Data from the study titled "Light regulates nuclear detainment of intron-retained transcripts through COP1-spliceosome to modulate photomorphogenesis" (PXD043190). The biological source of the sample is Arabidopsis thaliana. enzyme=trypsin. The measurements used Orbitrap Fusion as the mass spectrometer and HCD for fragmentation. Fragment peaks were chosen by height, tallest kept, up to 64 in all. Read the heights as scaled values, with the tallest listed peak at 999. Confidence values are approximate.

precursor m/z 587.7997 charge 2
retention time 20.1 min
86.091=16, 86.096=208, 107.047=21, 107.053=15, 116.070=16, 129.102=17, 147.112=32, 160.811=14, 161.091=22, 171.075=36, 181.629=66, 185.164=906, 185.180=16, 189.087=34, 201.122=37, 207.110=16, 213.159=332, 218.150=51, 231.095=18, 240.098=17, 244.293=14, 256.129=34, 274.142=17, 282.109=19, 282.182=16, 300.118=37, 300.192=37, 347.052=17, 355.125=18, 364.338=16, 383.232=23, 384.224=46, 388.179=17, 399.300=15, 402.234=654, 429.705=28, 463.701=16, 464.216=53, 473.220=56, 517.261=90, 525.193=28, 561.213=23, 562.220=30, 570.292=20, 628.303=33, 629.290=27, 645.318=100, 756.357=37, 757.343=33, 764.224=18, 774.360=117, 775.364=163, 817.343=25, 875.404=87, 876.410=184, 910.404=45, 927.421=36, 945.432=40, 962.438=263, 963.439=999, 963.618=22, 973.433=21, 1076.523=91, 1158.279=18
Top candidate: VLSTEQDPSAK - near certain, 99%
Mods: none
Formula: C49H83N13O20
Error: -2.5 ppm
Backbone bonds with an ion: 8 of 10
Measured neutral mass: 1173.585 Da
Order not fixed by the main ion series: V1-L2, P8-S9
Peak assignments: {"a2": 185.164, "y4": 402.234, "b2": 213.159, "y9": 962.438, "Imm-L/I": 86.096, "y7": 774.360, "y6": 645.318, "y5": 517.261, "y8": 875.404, "y2": 218.150, "y4-H2O": 384.224, "y2-NH3": 201.122, "y7-H2O": 756.357, "b3": 300.192, "int DPS": 300.118, "int ST-H2O": 171.075, "int PSA": 256.129, "int ST": 189.087, "y7-NH3": 757.343, "y1": 147.112, "b4-H2O": 383.232, "int ST-CO": 161.091, "int DPS-H2O": 282.109, "int TE": 231.095, "y1-H2O": 129.102, "b3-H2O": 282.182}